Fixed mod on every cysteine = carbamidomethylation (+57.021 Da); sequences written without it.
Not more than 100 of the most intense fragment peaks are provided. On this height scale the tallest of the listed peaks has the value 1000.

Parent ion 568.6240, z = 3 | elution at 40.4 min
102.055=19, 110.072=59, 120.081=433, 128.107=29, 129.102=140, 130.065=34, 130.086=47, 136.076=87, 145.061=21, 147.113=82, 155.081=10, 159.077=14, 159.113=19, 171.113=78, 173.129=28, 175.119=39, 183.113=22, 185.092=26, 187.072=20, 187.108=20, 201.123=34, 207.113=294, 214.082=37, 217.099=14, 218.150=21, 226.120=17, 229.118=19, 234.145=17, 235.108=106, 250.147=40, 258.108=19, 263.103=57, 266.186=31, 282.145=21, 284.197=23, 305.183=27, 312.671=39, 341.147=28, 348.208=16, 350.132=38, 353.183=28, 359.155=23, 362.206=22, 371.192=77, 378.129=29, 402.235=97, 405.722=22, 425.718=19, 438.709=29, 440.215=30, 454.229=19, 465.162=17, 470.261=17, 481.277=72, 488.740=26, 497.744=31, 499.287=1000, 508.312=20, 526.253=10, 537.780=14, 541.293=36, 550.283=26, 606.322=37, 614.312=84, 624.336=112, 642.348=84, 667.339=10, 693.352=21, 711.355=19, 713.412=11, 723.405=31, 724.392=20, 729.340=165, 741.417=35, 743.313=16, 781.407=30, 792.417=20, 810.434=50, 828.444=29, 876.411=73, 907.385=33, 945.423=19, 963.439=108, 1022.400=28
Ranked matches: {"(ac)-LKGEATVSFDDPPSAK": "99%"}
Error: +5.2 ppm
Organism: Homo sapiens
Residues the ladder does not order: L1-K2
Fragment annotation: 102.055 imm E; 120.081 imm F; 128.107 a1; 129.102 y1-H2O; 130.086 y1-NH3; 147.113 y1; 159.077 internal SA; 159.113 internal VS-CO; 171.113 b3++; 185.092 internal PS; 187.072 internal GE; 187.108 internal VS; 201.123 y2-NH3; 207.113 internal SF-CO; 217.099 internal SF-H2O; 218.150 y2; 235.108 internal SF; 250.147 y5++; 258.108 internal GEA; 263.103 internal FD; 266.186 b2-H2O; 282.145 internal PPS; 284.197 b2; 305.183 y3; 312.671 b6-H2O++; 350.132 internal SFD; 353.183 internal PPSA; 359.155 internal GEAT; 362.206 b7-H2O++; 378.129 internal FDD; 402.235 y4; 405.722 b8-H2O++; 438.709 y8++; 465.162 internal SFDD; 470.261 b4; 481.277 y5-H2O; 499.287 y5; 541.293 b5; 614.312 y6; 624.336 b6-H2O; 642.348 b6; 723.405 b7-H2O; 724.392 b7-NH3; 729.340 y7; 741.417 b7; 810.434 b8-H2O; 828.444 b8; 876.411 y8; 945.423 y9-H2O; 963.439 y9

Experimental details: Sample origin: Homo sapiens. Sample conditions: tag: FLAG. Proteins were subjected to digestion with trypsin. Fragmentation = HCD.